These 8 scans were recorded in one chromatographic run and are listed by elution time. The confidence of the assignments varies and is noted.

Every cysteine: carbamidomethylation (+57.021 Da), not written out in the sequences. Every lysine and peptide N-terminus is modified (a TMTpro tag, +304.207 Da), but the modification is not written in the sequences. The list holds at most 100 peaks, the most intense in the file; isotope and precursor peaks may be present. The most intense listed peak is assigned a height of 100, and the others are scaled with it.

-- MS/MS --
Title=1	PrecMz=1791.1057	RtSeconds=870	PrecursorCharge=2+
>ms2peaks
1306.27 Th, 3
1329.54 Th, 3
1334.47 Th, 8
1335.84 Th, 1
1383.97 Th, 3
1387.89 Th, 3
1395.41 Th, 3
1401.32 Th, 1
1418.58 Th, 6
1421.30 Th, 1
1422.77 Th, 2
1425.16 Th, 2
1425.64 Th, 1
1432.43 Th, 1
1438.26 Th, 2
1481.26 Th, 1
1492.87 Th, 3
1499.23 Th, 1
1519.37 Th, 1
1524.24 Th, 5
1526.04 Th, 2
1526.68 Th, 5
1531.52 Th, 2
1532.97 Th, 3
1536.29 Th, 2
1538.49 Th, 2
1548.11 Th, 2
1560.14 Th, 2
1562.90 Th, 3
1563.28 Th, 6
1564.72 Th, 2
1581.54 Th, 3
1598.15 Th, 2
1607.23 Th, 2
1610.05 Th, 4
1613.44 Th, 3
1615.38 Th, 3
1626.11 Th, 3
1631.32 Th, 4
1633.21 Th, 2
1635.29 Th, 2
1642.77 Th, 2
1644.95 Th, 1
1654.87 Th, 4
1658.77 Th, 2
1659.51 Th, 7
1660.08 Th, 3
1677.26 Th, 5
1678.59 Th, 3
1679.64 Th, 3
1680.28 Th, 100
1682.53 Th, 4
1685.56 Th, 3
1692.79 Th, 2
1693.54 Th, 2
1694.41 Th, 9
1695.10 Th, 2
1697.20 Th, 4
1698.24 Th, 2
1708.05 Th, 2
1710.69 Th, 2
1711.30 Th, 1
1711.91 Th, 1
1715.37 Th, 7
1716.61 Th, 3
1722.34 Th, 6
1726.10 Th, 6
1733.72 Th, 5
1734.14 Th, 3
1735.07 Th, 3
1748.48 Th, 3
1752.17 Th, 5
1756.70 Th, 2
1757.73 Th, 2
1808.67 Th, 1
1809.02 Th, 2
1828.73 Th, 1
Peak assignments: none made
Match: no reliable match

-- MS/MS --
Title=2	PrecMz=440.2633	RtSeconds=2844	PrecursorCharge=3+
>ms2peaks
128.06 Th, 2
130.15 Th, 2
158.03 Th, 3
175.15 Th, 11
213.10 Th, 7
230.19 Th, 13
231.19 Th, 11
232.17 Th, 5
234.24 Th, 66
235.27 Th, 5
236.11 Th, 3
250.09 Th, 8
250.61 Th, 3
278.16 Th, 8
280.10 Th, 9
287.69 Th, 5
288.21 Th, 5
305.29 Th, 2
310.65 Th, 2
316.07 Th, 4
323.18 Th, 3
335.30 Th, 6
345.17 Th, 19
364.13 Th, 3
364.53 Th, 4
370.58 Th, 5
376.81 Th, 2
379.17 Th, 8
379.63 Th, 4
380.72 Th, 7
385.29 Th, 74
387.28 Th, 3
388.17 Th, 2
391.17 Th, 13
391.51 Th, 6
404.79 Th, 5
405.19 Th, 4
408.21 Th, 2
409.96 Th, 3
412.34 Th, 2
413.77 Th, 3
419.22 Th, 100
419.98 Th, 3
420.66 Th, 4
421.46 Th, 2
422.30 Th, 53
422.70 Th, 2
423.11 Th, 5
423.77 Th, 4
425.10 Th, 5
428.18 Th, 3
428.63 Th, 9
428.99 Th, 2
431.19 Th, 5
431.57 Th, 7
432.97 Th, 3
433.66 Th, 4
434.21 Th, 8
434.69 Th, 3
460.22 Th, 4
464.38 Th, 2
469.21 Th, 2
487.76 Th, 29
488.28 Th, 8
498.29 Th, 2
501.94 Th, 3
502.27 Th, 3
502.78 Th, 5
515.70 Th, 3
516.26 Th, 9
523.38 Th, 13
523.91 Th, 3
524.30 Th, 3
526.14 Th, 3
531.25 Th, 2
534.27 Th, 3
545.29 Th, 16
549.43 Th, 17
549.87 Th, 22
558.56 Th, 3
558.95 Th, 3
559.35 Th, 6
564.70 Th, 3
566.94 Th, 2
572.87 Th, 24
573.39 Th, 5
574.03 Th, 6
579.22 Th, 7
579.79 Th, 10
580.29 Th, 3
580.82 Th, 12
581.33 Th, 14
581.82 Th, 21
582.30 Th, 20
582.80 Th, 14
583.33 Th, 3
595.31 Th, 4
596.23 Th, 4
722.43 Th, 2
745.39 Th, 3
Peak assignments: 175.15: y(1) +R; 345.17: y(3) +AV; 460.22: y(4) +D; 559.35: y(5) +V; 280.10: y(5) 2+; 745.39: y(7) +GE; 487.76: b(6) 2+; 523.38: b(7) 2+ +A; 572.87: b(8) 2+ +V
Match: LRGEVDAVR (confidence 65%)

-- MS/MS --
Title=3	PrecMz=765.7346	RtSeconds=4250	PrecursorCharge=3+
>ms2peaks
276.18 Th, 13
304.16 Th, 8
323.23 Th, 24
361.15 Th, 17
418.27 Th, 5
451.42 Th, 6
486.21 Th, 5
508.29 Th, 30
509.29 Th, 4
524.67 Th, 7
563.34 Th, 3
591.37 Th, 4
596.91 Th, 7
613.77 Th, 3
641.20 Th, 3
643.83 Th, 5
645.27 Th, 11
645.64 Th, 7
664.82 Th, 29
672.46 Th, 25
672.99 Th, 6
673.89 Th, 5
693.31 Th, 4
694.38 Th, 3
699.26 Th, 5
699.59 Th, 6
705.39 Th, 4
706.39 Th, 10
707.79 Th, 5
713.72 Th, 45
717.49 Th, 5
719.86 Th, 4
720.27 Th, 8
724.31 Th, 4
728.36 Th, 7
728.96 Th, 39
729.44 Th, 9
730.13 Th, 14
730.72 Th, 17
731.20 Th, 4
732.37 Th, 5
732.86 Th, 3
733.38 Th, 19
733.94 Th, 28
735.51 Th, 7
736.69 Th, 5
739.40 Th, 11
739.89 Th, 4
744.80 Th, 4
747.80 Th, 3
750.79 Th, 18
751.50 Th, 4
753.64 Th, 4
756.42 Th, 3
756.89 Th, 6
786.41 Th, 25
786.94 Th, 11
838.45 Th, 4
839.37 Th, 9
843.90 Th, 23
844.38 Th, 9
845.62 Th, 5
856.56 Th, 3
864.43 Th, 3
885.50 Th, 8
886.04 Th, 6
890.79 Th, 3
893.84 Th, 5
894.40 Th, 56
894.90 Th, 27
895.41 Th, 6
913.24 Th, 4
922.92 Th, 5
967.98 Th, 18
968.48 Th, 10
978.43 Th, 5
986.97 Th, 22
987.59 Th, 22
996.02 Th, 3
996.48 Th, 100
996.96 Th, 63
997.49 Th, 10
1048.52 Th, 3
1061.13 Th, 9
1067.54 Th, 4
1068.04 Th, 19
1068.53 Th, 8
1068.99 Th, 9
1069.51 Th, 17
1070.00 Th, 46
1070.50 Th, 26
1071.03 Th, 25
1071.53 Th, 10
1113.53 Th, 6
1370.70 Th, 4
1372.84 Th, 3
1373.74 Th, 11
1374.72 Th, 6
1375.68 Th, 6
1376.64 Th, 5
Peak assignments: none made
Match: unidentified

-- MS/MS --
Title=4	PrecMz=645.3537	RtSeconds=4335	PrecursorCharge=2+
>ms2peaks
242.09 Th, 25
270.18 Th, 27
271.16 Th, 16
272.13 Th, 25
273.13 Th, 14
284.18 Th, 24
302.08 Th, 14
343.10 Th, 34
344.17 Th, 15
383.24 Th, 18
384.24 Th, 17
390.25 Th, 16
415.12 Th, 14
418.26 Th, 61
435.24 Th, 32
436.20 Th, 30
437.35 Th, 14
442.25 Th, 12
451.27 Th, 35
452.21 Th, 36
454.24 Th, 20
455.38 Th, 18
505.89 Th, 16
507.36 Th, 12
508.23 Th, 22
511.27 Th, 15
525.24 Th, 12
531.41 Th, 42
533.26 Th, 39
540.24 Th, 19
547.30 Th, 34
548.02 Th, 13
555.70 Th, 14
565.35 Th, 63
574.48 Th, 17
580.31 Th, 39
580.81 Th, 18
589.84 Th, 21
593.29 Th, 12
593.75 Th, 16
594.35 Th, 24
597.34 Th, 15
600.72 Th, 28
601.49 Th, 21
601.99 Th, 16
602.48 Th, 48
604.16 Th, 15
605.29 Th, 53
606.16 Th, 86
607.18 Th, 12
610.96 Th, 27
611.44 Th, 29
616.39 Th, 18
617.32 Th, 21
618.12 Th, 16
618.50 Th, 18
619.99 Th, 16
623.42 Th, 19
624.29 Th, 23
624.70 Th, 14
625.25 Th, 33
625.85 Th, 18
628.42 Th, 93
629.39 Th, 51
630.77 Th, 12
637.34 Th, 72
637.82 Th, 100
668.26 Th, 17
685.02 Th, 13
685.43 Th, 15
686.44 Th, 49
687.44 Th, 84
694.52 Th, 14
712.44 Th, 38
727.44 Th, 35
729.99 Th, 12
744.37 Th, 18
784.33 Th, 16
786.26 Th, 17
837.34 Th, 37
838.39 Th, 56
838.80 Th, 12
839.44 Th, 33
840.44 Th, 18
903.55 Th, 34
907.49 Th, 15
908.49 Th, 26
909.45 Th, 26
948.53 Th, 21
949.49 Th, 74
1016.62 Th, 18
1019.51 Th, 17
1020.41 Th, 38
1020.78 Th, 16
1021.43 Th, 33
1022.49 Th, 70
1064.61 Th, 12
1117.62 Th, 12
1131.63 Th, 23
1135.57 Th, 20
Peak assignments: none made
Match: no reliable match

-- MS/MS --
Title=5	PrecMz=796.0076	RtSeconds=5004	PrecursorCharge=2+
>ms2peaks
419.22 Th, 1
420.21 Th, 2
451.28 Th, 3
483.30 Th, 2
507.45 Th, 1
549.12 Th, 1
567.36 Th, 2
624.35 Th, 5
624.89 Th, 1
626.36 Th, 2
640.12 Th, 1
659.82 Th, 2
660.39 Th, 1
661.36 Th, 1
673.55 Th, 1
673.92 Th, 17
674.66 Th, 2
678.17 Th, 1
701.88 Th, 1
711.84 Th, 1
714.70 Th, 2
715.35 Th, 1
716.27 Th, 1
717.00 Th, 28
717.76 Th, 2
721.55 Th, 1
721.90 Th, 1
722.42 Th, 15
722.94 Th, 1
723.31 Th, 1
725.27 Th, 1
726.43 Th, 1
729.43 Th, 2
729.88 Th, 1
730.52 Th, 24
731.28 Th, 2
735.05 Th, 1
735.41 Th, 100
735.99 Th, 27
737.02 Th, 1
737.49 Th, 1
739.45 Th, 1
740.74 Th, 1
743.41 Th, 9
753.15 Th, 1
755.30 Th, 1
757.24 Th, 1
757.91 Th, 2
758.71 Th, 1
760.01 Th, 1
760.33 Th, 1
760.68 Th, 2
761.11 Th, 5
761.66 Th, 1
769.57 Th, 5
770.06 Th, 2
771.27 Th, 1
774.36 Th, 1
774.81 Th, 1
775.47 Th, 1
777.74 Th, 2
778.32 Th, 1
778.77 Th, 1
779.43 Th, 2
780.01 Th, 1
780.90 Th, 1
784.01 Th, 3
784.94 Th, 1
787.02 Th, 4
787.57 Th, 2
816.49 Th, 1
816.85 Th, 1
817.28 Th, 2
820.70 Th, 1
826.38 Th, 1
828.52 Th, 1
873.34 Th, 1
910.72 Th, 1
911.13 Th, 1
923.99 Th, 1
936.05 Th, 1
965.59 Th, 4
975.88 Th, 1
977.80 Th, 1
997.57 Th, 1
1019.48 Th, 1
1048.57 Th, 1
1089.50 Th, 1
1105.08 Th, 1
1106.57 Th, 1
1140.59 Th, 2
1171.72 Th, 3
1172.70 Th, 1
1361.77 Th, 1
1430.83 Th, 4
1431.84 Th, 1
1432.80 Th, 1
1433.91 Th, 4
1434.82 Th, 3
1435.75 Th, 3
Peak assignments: none made
Match: unidentified

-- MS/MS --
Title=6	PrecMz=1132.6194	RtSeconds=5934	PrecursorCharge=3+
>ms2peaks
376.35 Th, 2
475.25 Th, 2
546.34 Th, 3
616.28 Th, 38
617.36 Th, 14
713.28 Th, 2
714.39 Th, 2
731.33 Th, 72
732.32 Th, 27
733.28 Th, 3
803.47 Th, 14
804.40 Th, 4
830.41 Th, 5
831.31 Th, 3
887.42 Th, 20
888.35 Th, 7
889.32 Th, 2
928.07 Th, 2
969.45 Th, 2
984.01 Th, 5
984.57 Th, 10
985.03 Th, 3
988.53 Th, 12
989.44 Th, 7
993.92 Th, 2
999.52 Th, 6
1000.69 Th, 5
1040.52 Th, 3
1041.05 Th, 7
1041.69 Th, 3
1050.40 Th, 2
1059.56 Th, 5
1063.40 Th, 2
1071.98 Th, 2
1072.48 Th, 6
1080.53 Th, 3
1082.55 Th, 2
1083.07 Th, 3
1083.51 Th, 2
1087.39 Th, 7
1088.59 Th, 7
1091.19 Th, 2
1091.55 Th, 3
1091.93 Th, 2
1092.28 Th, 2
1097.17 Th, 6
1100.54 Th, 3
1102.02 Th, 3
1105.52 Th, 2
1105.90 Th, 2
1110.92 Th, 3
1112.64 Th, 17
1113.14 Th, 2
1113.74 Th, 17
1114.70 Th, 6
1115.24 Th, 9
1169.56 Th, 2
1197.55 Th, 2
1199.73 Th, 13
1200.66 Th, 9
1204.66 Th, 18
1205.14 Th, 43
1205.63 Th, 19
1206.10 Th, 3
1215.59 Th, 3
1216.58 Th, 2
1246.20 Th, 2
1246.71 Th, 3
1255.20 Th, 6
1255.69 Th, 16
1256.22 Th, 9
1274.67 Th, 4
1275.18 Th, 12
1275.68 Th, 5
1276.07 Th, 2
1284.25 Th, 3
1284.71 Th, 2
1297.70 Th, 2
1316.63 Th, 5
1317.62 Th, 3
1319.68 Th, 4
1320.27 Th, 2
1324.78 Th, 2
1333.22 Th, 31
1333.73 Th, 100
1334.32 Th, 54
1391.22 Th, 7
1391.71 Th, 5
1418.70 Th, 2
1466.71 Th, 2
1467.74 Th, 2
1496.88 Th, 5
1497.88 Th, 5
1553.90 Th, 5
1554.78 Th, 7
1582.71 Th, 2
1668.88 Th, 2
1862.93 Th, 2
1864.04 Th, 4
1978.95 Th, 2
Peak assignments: 616.28: y(5); 731.33: y(6) +D; 830.41: y(7) +V; 887.42: y(8) +G; 988.53: y(9) +T; 1215.59: y(11) +QV; 1316.63: y(12) +T; 475.25: b(2) +AV; 546.34: b(3) +A; 803.47: b(6) +AGE; 999.52: b(8) +PV; 1112.64: b(9) +L; 1199.73: b(10) +S; 1496.88: b(13) +PTV; 984.01: b(17) 2+; 1091.19: b(19) 2+ +IT; 1205.14: b(21) 2+ +QV; 1255.69: b(22) 2+ +T; 1333.73: b(24) 2+ +GV; 1553.90: b(28) 2+; 713.28: y(6)-H2O; 1197.55: y(11)-H2O; 1274.67: b(23)-H2O 2+; 732.32: y(6) 13C; 804.40: b(6) 13C; 831.31: y(7) 13C; 888.35: y(8) 13C; 989.44: y(9) 13C; 1000.69: b(8) 13C; 1200.66: b(10) 13C; 1216.58: y(11) 13C; 1317.62: y(12) 13C; 1497.88: b(13) 13C
Match: AVAAGEPVLSPTVTQQLITQVTGVDPQTDR (confidence 99%)

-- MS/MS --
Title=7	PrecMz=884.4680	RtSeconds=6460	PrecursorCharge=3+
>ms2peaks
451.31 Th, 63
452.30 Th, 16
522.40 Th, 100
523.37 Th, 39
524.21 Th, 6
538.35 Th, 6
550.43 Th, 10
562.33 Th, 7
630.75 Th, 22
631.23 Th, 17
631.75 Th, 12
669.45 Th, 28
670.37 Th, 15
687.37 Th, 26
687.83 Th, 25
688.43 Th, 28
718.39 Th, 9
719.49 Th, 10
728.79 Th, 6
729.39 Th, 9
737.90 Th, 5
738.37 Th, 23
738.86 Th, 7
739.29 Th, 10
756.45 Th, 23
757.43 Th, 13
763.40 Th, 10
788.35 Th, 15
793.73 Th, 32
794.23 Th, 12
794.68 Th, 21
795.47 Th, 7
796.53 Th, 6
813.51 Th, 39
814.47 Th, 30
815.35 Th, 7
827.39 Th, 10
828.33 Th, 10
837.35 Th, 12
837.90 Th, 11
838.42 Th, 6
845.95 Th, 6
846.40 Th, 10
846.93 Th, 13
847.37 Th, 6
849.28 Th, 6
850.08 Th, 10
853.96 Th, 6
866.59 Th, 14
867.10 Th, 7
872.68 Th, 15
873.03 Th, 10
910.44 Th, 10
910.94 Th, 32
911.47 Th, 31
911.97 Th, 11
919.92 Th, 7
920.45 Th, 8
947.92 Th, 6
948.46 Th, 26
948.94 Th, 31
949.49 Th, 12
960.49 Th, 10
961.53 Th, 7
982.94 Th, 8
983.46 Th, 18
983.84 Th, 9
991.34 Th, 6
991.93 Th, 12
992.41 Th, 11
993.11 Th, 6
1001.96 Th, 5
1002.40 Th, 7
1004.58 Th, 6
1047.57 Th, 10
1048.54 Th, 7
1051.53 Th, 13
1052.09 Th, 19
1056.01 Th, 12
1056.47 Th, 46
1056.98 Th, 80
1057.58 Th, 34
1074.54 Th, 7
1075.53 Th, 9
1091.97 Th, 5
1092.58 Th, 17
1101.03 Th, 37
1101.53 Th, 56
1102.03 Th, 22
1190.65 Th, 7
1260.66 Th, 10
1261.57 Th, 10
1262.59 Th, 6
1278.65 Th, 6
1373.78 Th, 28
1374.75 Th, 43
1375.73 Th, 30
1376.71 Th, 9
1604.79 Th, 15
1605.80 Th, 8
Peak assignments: none made
Match: not identified

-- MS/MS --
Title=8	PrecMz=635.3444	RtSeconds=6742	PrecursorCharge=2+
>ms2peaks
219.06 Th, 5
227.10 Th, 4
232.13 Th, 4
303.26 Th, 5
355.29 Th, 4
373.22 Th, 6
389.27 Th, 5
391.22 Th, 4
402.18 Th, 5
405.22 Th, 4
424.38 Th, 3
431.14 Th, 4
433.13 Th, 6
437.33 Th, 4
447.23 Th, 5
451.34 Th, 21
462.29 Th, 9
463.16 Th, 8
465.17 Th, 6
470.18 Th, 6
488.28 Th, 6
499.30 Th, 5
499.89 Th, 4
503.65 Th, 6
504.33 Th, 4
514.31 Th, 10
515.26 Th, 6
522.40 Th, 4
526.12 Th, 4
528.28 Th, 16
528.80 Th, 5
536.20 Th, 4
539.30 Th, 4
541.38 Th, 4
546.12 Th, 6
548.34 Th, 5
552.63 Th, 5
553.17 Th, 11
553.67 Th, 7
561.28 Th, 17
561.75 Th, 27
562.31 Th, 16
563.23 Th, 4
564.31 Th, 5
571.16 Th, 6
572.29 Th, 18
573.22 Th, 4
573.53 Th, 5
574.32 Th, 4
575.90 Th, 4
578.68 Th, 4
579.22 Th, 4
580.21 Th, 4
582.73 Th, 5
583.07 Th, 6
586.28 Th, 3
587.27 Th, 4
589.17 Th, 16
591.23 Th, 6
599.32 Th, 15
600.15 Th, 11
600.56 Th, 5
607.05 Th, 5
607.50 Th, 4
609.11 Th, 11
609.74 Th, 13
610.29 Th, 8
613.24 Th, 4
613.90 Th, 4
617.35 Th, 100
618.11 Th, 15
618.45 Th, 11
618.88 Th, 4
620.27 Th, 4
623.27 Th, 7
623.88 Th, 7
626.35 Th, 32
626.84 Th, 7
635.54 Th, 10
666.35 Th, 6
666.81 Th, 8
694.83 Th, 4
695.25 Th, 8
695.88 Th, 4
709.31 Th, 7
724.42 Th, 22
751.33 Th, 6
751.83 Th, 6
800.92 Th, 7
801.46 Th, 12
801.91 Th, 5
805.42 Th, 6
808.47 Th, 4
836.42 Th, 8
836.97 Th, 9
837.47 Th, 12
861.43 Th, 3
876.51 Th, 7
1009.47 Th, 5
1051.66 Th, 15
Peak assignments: none made
Match: none found

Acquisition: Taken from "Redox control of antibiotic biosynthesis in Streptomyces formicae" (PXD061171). The sample was prepared from Streptomyces formicae. The protease here was trypsin. Which instrument and fragmentation? Orbitrap Eclipse and CID. Fragment masses are of low resolution, good to about 0.5 m/z.